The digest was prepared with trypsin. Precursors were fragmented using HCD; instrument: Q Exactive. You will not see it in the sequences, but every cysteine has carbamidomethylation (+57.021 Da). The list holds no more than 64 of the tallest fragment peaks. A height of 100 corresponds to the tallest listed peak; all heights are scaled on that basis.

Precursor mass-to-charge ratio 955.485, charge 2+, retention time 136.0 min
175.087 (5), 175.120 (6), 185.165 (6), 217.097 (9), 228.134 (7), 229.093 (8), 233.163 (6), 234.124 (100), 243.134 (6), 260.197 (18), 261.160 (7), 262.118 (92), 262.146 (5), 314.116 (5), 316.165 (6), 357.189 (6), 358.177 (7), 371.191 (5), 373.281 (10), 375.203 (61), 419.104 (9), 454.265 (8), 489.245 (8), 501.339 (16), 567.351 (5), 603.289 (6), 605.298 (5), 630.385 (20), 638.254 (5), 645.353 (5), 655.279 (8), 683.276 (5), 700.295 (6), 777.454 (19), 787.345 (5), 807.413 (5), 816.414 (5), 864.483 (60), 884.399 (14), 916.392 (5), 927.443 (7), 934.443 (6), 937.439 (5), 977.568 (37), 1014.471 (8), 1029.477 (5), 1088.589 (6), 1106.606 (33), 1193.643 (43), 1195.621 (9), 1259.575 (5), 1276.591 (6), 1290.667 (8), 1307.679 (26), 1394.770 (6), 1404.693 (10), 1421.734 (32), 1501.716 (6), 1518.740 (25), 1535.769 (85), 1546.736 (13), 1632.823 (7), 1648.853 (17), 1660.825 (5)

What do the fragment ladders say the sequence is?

With a charge of 2+, the precursor at m/z 955.485 amounts to 1908.955 Da as a neutral molecule.

y ladder, read from the C-terminal end, beginning with water plus a proton (19.018):
y2 260.197: +241.179 = maybe K + L/I; order not shown
y3 373.281: +113.084 = L/I
y4 501.339: +128.058 = Q
y5 630.385: +129.046 = E
y6 777.454: +147.069 = F
y7 864.483: +87.029 = S
y8 977.568: +113.085 = L/I
y9 1106.606: +129.038 = E
y10 1193.643: +87.037 = S
y11 1307.679: +114.036 = N
y12 1421.734: +114.055 = N
y13 1535.769: +114.035 = N
y14 1648.853: +113.084 = L/I
Difference between MH+ and the last y ion: 261.11 = maybe F + N; order not shown

We read the b series from the N-terminus, starting from a proton (1.007):
b2 262.118: +261.111 = maybe F + N; order not shown
b3 375.203: +113.085 = L/I
b4 489.245: +114.042 = N
b5 603.289: +114.044 = N

Sequence with mass gaps: {261.111}LNNNSELSFEQL{241.179}. Any L could be I.

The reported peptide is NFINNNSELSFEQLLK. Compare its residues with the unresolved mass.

The gap of 261.111 is NF, calculated 261.111.
The gap of 241.179 is LK, calculated 241.179.
Total: 1908.958 Da calculated, 1908.955 Da from the precursor.

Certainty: 99%
Annotation:
| m/z | ion |
|---|---|
| 260.197 | y2 +LK |
| 373.281 | y3 +L |
| 501.339 | y4 +Q |
| 630.385 | y5 +E |
| 777.454 | y6 +F |
| 864.483 | y7 +S |
| 977.568 | y8 +L |
| 1106.606 | y9 +E |
| 1193.643 | y10 +S |
| 1307.679 | y11 +N |
| 1421.734 | y12 +N |
| 1535.769 | y13 +N |
| 1648.853 | y14 +I |
| 262.118 | b2 +NF |
| 375.203 | b3 +I |
| 489.245 | b4 +N |
| 603.289 | b5 +N |
| 1088.589 | y9-H2O |
| 1290.667 | y11-NH3 |
| 1404.693 | y12-NH3 |
| 1518.740 | y13-NH3 |
| 816.414 | y14-NH3^2 |
| 357.189 | b3-H2O |
| 358.177 | b3-NH3 |
| 787.345 | b7-NH3 |
| 234.124 | a2 |
| 228.134 | internal IN |
| 229.093 | internal NN |
| 233.163 | internal FI-CO |
| 243.134 | internal EL |
| 261.160 | internal FI |
| 371.191 | internal EQL |